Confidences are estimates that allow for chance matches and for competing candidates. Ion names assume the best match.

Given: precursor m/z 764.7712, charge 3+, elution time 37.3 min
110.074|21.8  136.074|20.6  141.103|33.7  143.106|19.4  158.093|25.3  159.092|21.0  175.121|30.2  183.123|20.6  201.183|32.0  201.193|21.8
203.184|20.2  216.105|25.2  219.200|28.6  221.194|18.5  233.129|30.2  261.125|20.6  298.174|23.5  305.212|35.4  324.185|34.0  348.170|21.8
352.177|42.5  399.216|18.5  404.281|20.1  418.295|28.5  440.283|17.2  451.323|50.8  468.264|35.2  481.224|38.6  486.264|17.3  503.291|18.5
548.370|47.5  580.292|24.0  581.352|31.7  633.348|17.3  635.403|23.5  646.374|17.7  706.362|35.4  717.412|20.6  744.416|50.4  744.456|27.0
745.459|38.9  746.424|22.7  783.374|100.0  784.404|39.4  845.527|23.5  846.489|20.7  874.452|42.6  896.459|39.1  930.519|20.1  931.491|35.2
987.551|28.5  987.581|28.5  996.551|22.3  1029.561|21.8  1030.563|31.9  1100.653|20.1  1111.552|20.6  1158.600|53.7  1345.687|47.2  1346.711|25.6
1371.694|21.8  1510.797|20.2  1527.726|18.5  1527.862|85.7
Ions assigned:
y1 451.323
y2 548.370
y3 635.403
y5 845.527
y11^2+ 745.459
b4 706.362
b6 874.452
b7 987.551
imm(Y) 136.074
intact tag 305.212
Best candidate: (itraq8)-SENAPALLPYSPLSPK(itraq8), probability 99%
Modifications: an iTRAQ 8-plex tag on the N-terminus and an iTRAQ 8-plex tag on K16 | Calculated mass: 2291.2987 Da | Precursor error: -3.0 ppm | Matched intensity: 18% | Bond coverage: 8 of 15 | Neutral mass: 2291.292 Da | Residues the ladder does not order: S1-A4, L8-S11, P12-L13

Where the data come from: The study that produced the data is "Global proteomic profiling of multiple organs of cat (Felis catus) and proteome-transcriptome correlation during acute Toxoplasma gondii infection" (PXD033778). The sample under study is from Felis catus. Sample conditions: time: 7 days post-infection. The protease here was trypsin. MS/MS acquired on TripleTOF 5600.